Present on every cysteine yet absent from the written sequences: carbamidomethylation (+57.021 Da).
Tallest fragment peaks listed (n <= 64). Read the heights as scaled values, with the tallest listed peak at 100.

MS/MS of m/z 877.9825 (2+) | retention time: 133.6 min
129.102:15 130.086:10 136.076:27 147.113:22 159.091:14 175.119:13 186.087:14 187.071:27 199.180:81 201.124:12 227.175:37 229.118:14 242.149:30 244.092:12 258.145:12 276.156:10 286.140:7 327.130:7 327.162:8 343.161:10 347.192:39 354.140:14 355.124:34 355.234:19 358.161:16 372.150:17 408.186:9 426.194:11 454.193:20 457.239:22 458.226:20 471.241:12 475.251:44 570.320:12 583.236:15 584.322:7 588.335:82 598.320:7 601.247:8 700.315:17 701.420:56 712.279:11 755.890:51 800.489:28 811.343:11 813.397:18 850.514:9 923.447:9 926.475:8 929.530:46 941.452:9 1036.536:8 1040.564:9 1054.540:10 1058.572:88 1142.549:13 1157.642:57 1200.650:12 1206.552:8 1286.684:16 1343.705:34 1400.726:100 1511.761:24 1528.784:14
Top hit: LLQGGEVEEVILQAEK
Match confidence: high, 99%
Other candidates: nothing close
Modified residues: none | Monoisotopic mass: 1753.9462 Da | Intensity explained: 79% | Bond coverage: 14 of 15 | Termini: one end was not made by the enzyme
Peak labels:
- 129.102: y1-H2O
- 130.086: y1-NH3
- 147.113: y1
- 186.087: int. QG
- 187.071: int. GE
- 199.180: a2
- 201.124: int. EV-CO
- 227.175: b2
- 229.118: int. EV
- 242.149: int. LQ
- 244.092: int. GGE
- 258.145: y2-H2O
- 276.156: y2
- 286.140: int. GEV
- 343.161: int. GGEV
- 347.192: y3
- 355.234: b3
- 358.161: int. EVE
- 372.150: int. QGGE
- 457.239: y4-H2O
- 458.226: y4-NH3
- 471.241: int. EEVI
- 475.251: y4
- 570.320: y5-H2O
- 588.335: y5
- 598.320: b6
- 701.420: y6
- 755.890: y14-H2O++
- 800.489: y7
- 929.530: y8
- 1036.536: b10-H2O
- 1040.564: y9-H2O
- 1054.540: b10
- 1058.572: y9
- 1157.642: y10
- 1286.684: y11
- 1343.705: y12
- 1400.726: y13
- 1511.761: y14-NH3
- 1528.784: y14

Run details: Sample from Mus musculus. Experimental condition: genotype: wild type. Digestion of the proteins employed trypsin. MS instrument: Q Exactive Plus | fragmentation: HCD.